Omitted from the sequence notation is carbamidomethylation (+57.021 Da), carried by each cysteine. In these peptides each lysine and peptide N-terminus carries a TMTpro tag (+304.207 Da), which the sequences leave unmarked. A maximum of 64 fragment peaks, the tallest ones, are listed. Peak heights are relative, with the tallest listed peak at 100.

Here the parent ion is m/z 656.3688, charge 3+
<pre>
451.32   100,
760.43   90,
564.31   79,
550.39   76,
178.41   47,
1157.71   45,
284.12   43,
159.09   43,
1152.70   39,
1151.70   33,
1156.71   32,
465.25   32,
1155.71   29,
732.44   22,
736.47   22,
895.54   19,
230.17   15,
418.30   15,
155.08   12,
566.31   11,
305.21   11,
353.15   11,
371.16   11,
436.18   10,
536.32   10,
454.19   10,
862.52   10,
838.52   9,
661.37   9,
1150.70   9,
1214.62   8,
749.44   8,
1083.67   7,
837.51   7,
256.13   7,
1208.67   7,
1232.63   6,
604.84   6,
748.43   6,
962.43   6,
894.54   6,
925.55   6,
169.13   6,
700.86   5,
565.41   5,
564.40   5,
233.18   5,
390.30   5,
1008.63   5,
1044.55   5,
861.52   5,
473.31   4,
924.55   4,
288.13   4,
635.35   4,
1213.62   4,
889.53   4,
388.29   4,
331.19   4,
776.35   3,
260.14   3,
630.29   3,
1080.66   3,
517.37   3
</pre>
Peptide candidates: {"CVPVPGESTWVK": "confident"}
Chemical formula: C77[13C]14H145N17[15N]4O24S; Monoisotopic mass: 1966.0843 Da; Mass error: +0.1 ppm; Bonds covered: 9 of 11; Source protein: Mini-chromosome maintenance complex-binding protein (MCMBP, Q9BTE3); Position in protein: 131-142; Termini: one end was not made by the enzyme
Matched peaks:
m/z 451.32: y1
m/z 760.43: b4
m/z 564.31: b2
m/z 550.39: y2
m/z 284.12: PGE internal
m/z 159.09: imm W
m/z 465.25: b1
m/z 732.44: a4
m/z 736.47: y3
m/z 155.08: PG internal
m/z 305.21: intact tag
m/z 371.16: PGES internal
m/z 536.32: a2
m/z 661.37: b3
m/z 837.51: y4
m/z 924.55: y5
m/z 288.13: TW internal
m/z 1213.62: b9-H2O
m/z 260.14: TW-CO internal

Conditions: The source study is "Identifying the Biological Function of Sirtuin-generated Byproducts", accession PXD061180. The sample is from Homo sapiens. Sample conditions: strain: HCT116; material: cell lysate; extract: soluble fraction after 48-58 °C heat gradient; multiplexed treatments: water control, O-acetyl-ADP-ribose, ADP-ribose, nicotinamide, NAD, AMP (1 mM each). Digested with trypsin. Instrument: Orbitrap Fusion Lumos (fragmentation by HCD).